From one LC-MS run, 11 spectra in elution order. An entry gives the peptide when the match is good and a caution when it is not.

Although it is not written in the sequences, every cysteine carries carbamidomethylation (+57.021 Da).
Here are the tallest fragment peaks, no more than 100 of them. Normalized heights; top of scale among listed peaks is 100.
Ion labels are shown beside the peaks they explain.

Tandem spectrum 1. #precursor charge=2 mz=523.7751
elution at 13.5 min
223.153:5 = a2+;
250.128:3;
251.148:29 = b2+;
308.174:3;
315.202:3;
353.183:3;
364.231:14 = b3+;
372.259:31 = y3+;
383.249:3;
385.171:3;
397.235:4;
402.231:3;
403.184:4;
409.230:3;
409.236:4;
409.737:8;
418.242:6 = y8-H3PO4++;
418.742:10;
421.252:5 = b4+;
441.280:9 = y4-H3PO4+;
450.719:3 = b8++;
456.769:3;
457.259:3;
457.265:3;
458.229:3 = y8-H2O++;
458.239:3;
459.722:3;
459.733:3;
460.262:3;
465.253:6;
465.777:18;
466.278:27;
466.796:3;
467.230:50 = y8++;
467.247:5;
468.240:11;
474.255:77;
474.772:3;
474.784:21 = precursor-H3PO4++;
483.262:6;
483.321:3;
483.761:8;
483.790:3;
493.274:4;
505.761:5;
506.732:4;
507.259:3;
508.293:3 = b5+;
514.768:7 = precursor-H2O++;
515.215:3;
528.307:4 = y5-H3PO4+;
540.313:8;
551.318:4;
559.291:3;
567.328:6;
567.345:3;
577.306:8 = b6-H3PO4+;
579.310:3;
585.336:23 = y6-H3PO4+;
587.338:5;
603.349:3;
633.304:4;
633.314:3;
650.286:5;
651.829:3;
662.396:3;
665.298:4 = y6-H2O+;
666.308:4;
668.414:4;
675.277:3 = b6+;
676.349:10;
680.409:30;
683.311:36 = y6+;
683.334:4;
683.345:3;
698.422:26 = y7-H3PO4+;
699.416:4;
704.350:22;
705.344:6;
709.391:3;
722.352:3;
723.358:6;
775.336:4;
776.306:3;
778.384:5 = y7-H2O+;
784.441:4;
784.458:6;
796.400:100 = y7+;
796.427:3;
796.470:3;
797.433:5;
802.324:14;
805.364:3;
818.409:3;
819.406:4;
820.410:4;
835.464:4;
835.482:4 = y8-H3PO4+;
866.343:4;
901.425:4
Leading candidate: IHLGSS[+79.9663]PKK, 98%
Organism: Homo sapiens

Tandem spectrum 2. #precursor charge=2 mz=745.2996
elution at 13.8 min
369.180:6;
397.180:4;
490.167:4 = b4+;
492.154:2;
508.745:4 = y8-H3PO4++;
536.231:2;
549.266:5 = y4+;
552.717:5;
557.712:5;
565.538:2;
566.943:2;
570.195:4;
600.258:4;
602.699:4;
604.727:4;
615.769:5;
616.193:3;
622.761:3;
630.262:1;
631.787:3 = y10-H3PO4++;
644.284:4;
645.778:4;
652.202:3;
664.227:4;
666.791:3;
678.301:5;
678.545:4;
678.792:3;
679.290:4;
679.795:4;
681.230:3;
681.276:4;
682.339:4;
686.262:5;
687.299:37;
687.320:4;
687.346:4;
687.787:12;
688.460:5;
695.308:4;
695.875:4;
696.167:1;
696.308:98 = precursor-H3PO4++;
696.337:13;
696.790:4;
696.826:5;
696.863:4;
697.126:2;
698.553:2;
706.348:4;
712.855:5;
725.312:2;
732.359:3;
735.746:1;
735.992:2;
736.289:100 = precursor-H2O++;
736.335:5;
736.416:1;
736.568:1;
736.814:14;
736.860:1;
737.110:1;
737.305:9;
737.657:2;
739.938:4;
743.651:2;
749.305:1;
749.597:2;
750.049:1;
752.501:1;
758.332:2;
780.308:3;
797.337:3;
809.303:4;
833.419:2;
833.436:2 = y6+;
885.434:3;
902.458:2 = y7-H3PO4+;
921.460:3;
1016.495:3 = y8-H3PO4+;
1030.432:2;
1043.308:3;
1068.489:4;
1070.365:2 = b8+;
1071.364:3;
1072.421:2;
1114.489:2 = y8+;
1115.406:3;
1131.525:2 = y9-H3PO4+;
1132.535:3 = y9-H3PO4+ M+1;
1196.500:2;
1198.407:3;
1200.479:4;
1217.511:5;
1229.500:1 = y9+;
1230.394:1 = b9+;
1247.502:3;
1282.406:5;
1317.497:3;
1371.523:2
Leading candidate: EMDNS[+79.9663]QRECIK, 99%
Organism: Homo sapiens

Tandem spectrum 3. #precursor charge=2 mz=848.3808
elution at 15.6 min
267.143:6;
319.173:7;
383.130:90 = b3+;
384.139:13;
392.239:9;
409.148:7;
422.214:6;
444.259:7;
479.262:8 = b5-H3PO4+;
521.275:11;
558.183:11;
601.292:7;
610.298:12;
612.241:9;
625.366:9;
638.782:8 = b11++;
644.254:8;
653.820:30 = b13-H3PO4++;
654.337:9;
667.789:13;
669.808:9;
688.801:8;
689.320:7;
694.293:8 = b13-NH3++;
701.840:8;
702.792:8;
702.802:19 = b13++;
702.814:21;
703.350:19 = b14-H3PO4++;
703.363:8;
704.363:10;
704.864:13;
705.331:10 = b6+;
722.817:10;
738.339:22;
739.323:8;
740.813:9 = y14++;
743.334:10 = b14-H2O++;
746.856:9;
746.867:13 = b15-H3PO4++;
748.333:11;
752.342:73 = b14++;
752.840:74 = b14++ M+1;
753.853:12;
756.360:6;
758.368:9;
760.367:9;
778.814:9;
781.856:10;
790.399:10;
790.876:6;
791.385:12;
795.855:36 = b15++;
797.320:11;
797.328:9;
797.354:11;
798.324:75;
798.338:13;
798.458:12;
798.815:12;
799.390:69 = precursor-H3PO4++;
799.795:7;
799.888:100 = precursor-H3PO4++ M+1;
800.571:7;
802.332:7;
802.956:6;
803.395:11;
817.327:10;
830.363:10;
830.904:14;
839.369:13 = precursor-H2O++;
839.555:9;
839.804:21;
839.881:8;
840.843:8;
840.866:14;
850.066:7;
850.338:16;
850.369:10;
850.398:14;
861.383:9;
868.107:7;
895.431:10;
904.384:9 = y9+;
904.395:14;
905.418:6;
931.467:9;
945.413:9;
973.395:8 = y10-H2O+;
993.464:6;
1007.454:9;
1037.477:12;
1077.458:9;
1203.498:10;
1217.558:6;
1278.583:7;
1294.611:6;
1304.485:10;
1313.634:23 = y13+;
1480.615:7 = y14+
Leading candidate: SKS[+79.9663]PPKSPEEEGAVSS, 80% / S[+79.9663]KSPPKSPEEEGAVSS, 10% / SKSPPKS[+79.9663]PEEEGAVSS, 5%
Organism: Homo sapiens

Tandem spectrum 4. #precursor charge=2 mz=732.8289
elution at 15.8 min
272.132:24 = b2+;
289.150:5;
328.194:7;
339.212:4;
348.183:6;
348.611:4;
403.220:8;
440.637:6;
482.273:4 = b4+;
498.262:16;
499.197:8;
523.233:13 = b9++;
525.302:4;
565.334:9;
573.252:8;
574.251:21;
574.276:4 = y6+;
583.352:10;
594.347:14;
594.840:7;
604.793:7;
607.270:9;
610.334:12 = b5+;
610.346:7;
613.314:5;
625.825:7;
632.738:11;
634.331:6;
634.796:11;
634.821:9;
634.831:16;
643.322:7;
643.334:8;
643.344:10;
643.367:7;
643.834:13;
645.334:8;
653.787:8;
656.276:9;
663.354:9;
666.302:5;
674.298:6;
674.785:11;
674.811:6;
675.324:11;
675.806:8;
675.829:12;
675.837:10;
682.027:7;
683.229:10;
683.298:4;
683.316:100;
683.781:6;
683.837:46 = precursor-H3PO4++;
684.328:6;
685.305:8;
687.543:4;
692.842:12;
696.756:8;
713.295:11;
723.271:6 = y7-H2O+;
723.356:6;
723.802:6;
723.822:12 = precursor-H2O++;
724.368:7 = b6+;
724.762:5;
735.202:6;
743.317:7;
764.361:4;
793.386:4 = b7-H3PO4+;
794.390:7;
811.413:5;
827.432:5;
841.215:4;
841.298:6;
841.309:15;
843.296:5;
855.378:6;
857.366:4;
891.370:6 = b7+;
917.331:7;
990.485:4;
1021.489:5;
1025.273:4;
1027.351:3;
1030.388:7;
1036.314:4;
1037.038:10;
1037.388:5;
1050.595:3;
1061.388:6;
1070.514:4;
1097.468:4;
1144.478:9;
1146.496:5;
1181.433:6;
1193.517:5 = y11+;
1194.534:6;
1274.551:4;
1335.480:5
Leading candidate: RDPLQNS[+79.9663]PGSEGK, 95%
Organism: Homo sapiens

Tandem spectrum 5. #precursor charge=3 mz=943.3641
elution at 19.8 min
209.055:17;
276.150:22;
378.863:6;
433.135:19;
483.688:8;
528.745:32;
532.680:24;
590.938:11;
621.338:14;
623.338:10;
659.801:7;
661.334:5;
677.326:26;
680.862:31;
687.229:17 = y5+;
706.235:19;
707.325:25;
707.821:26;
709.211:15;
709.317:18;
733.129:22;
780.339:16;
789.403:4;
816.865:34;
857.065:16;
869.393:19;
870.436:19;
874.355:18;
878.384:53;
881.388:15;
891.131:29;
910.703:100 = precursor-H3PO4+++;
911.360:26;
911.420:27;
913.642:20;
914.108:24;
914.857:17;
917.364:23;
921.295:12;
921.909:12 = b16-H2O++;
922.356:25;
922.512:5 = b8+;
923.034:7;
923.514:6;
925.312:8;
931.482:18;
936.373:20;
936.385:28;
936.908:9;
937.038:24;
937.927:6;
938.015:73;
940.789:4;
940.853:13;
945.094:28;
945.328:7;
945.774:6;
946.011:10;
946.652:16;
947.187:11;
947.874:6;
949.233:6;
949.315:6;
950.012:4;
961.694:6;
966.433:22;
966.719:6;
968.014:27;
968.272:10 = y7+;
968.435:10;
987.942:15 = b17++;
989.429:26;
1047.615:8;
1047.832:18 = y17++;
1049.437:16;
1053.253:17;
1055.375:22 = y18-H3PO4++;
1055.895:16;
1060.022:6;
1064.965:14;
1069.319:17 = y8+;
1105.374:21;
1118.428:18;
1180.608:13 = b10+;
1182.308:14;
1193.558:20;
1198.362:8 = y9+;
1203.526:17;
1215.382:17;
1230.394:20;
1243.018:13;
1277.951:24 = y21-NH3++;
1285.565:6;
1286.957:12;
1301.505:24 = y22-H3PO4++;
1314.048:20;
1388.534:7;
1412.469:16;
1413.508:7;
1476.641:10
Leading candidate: KQQHVISTEEGDMM[+15.9949]ETNS[+79.9663]T[+79.9663]DDEK, 35% / KQQHVISTEEGDM[+15.9949]METNS[+79.9663]T[+79.9663]DDEK, 35% / KQQHVISTEEGDM[+15.9949]MET[+79.9663]NST[+79.9663]DDEK, 10% / KQQHVISTEEGDM[+15.9949]MET[+79.9663]NS[+79.9663]TDDEK, 5%
Organism: Homo sapiens

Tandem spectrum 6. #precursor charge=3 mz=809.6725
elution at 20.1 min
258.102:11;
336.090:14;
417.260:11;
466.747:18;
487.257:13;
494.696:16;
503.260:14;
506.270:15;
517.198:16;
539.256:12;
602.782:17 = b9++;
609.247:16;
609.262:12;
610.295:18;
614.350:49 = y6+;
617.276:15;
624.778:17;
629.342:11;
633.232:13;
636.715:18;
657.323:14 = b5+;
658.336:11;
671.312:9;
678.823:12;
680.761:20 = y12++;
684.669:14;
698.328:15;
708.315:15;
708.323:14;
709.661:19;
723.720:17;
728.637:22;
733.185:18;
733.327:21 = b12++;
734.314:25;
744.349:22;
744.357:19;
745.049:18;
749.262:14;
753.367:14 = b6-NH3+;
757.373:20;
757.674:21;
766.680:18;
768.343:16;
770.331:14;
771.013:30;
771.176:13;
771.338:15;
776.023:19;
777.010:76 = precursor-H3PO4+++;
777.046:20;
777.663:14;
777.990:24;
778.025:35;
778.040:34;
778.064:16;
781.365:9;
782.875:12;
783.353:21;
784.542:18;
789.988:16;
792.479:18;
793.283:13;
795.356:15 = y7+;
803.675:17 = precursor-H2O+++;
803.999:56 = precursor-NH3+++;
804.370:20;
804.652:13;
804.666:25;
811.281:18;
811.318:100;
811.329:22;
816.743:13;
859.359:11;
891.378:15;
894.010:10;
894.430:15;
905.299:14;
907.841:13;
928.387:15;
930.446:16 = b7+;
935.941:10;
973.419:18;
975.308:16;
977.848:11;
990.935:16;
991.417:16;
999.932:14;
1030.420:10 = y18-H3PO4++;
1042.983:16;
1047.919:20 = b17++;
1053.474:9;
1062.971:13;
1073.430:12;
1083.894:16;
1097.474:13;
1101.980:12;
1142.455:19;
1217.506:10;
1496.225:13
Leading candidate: IREEELCHHSSSS[+79.9663]T[+79.9663]PLAADK, 35% / IREEELCHHSSS[+79.9663]ST[+79.9663]PLAADK, 10% / IREEELCHHSS[+79.9663]SST[+79.9663]PLAADK, 10% / IREEELCHHS[+79.9663]SSST[+79.9663]PLAADK, 10%

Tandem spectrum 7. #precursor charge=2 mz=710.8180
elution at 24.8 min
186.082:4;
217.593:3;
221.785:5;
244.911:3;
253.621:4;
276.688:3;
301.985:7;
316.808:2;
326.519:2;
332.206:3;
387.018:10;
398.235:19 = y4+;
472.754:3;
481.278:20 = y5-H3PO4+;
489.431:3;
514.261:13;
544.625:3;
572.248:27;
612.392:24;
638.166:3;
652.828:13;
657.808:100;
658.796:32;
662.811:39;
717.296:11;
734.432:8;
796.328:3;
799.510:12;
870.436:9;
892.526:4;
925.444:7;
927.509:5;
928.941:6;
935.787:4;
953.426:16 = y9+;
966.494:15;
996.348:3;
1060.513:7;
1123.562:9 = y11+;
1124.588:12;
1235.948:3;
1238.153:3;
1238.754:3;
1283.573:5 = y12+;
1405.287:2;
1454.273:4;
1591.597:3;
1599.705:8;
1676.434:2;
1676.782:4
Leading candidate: HCGLSLSST[+79.9663]PPGK, 70% / HCGLSLSS[+79.9663]TPPGK, 10% / HCGLSLS[+79.9663]STPPGK, 5%
Organism: Homo sapiens

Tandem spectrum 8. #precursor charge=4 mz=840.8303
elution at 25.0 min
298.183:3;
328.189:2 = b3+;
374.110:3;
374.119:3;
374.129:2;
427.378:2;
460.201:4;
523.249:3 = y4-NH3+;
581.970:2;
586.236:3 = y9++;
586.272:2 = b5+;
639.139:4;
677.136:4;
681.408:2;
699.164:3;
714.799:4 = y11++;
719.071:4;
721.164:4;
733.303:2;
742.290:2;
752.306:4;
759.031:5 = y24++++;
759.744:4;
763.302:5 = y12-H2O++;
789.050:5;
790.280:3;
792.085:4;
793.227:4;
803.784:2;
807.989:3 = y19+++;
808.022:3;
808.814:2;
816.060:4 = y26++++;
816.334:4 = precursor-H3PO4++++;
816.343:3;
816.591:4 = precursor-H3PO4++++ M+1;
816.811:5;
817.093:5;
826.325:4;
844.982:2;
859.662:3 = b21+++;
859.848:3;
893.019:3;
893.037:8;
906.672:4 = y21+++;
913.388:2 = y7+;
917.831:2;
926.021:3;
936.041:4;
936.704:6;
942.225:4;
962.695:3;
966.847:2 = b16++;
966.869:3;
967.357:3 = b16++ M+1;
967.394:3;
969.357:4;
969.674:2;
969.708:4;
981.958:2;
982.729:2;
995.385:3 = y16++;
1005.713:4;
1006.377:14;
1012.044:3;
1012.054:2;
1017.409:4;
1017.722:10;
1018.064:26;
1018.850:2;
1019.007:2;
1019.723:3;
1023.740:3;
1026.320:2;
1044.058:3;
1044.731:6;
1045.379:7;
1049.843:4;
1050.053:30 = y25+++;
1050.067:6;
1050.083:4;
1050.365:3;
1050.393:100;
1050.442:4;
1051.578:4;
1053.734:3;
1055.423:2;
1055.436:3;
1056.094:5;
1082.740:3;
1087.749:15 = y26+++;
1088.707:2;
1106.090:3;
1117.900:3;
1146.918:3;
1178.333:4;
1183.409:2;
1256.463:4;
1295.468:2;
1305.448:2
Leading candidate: VLDEEGS[+79.9663]EREFDEDSDEKEEEEDTYEK, 70% / VLDEEGSEREFDEDS[+79.9663]DEKEEEEDTYEK, 15%
Organism: Homo sapiens

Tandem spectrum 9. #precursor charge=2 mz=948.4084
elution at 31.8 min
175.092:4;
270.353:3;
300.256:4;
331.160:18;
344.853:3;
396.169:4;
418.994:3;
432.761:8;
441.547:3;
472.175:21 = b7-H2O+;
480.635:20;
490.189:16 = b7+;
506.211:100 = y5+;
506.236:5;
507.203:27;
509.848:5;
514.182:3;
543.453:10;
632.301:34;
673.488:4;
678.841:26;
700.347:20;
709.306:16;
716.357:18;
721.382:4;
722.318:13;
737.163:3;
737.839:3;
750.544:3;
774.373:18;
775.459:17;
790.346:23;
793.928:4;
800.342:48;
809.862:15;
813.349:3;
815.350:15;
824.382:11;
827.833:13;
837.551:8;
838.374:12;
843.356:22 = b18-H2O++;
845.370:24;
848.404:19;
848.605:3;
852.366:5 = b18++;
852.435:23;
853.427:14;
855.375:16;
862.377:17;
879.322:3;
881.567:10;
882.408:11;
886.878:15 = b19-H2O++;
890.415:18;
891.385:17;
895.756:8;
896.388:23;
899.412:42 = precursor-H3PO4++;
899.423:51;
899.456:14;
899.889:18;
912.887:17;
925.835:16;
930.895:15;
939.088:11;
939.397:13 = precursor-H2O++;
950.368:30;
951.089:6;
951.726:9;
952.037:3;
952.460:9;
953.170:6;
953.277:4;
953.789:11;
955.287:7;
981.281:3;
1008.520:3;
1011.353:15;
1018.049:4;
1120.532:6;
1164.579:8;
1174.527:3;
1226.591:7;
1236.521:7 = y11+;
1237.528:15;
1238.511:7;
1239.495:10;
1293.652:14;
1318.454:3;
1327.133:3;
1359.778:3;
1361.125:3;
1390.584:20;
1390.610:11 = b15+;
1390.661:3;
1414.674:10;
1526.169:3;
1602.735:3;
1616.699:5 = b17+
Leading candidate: SSSGGGGGLLLHAS[+79.9663]EPESSS, 80% / S[+79.9663]SSGGGGGLLLHASEPESSS, 5%
Organism: Homo sapiens

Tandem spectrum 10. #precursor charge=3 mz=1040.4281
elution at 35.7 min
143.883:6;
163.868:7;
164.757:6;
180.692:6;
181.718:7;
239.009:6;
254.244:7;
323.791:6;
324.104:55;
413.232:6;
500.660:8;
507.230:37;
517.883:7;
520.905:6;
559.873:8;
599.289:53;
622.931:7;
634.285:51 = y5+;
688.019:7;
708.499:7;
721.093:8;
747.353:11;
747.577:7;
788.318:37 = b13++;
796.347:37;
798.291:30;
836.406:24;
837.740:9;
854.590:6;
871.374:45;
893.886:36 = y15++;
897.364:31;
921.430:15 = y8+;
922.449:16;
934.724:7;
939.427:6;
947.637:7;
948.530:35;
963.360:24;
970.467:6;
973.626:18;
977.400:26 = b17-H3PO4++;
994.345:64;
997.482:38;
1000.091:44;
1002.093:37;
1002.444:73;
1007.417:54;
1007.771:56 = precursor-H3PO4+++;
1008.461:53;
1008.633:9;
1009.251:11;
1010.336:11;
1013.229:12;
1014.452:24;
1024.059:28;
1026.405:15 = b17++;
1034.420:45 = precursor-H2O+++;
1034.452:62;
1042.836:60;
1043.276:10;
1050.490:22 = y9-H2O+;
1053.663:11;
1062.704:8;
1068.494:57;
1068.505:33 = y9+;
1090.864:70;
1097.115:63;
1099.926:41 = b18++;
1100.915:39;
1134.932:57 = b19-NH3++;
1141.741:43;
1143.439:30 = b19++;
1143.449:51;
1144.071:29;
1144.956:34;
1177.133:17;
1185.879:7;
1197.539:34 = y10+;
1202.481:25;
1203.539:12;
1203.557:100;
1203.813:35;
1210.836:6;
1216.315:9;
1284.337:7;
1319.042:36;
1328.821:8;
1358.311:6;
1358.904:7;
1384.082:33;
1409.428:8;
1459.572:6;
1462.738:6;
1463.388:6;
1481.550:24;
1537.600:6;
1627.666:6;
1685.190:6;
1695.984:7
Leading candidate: LEDS[+79.9663]EVRS[+79.9663]VASNQSEMEFSSLQDM[+15.9949]PK, 30% / LEDS[+79.9663]EVRSVAS[+79.9663]NQSEMEFSSLQDM[+15.9949]PK, 20% / LEDSEVRS[+79.9663]VAS[+79.9663]NQSEMEFSSLQDM[+15.9949]PK, 15% / LEDS[+79.9663]EVRSVASNQS[+79.9663]EMEFSSLQDM[+15.9949]PK, 10%

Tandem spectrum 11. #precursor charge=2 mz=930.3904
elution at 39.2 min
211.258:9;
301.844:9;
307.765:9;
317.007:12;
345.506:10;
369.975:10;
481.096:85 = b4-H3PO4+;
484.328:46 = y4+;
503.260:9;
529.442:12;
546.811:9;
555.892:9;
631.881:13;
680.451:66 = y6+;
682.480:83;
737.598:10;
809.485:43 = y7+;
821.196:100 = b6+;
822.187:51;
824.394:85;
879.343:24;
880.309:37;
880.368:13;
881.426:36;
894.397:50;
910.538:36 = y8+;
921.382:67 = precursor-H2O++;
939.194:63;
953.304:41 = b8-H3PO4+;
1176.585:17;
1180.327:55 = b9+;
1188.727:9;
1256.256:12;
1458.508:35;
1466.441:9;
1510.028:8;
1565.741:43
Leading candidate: S[+79.9663]ES[+79.9663]DLEETEPVVIPR, 90%
Organism: Homo sapiens

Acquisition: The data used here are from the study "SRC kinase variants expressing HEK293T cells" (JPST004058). The sample analysed here came from Homo sapiens. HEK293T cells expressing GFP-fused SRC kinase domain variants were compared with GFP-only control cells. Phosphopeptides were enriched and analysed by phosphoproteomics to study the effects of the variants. The sample: strain: HEK293T; material: cell lysate; extract: TiO2 phosphopeptide enrichment; genotype: GFP only (control). Proteins were subjected to digestion with trypsin.